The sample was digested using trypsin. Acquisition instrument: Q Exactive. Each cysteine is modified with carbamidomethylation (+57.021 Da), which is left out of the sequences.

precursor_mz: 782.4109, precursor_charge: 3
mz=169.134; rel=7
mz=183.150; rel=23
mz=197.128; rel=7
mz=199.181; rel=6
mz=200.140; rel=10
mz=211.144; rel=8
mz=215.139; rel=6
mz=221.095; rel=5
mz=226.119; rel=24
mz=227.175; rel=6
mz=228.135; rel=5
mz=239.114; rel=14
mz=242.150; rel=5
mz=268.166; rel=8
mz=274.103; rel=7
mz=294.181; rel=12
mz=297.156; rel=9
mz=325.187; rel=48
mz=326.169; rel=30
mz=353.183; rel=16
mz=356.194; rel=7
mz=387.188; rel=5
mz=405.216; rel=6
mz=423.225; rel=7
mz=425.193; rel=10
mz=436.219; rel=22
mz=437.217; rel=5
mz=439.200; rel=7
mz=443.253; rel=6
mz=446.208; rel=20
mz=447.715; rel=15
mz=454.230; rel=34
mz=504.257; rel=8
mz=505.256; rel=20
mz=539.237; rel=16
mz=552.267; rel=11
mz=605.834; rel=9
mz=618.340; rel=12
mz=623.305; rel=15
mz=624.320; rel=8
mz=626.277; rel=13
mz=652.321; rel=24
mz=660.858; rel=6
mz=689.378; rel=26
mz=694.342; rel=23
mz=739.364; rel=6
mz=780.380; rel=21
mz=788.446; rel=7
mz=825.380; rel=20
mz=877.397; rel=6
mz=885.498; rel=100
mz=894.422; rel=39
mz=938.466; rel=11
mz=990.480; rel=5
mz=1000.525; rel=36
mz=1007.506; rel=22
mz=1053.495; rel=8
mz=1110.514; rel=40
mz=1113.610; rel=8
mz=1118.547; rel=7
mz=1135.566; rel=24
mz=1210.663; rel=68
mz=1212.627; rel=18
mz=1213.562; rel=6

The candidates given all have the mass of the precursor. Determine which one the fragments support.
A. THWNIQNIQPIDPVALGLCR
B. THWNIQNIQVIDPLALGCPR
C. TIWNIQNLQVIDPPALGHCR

Answer: A

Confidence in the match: 0.99
Fragment matches: int PV-CO (169.13), int PI-CO (183.15), int PV (197.13), int NI-CO (200.14), int PI (211.14), int QP (226.12), int NI (228.14), b2+ (239.11), int IQ (242.15), int PVA (268.17), int PID (326.17), int NIQ (356.19), int PIDP (423.23), b3+ (425.19), b7-NH3++ (439.20), y8++ (443.25), b7++ (447.72), int QPID (454.23), b8++ (504.26), y4+ (505.26), b4+ (539.24), y11++ (605.83), y5+ (618.34), b5+ (652.32), y12-H2O++ (660.86), y6+ (689.38), b6+ (780.38), y7+ (788.45), b7-NH3+ (877.40), y8+ (885.50), b7+ (894.42), b8-NH3+ (990.48), y9+ (1000.53), b8+ (1007.51), y10+ (1113.61), b9-NH3+ (1118.55), b9+ (1135.57), y11+ (1210.66)